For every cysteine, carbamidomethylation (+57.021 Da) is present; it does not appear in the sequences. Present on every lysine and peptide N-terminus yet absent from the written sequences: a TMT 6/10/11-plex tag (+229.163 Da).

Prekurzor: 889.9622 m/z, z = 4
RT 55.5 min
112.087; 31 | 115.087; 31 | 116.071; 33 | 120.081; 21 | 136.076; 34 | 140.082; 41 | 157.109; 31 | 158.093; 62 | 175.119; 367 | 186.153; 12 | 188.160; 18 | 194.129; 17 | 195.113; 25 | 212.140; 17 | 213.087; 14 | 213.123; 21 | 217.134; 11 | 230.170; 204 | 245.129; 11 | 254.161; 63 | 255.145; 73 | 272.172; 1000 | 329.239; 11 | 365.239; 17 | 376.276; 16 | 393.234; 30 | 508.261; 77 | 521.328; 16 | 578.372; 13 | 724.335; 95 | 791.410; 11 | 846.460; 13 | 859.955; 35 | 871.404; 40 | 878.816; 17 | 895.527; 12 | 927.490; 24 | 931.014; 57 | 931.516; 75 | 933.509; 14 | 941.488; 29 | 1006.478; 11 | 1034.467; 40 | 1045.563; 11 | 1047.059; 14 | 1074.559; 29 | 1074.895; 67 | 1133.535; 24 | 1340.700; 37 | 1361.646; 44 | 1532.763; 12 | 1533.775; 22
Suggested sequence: YDTDFYVLDKYPLAVRPFYTM[Oxidation]PDPR
Certainty: 90%
Modified residues: oxidation on M21
Molecular formula: C162[13C]8H248N34[15N]2O45S
Calculated monoisotopic mass: 3555.8154 Da
Mass error: +1.2 ppm
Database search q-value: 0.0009
From protein: Aspartate--tRNA ligase, cytoplasmic (Dars1, Q922B2)
Species: Mus musculus
Annotated peaks: 272.172 y2; 175.119 y1; 230.170 tag ion; 724.335 b4; 508.261 b2; 255.145 y2-NH3; 254.161 y2-H2O; 158.093 y1-NH3; 1361.646 b9; 871.404 b5; 1034.467 b6; 859.955 b10++; 136.076 immonium Y; 112.087 immonium R-NH3; 157.109 y1-H2O; 393.234 b1; 941.488 b11++; 1133.535 b7; 120.081 immonium F; 365.239 a1; 521.328 KY internal; 213.087 PD internal; 217.134 PF-CO internal; 245.129 PF internal; 1006.478 a6

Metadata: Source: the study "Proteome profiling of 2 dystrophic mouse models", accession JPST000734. Sample source (organism): Mus musculus. Conditions of this sample: strain: C57BL/6 background; material: tibialis anterior muscle; health: mixed: healthy and Duchenne muscular dystrophy models; multiplexed genotypes: wild type, mdx, mdx52 (3 mice each); fraction: IEF fraction 49. Digestion protease: trypsin. Instrument: Q Exactive, HCD.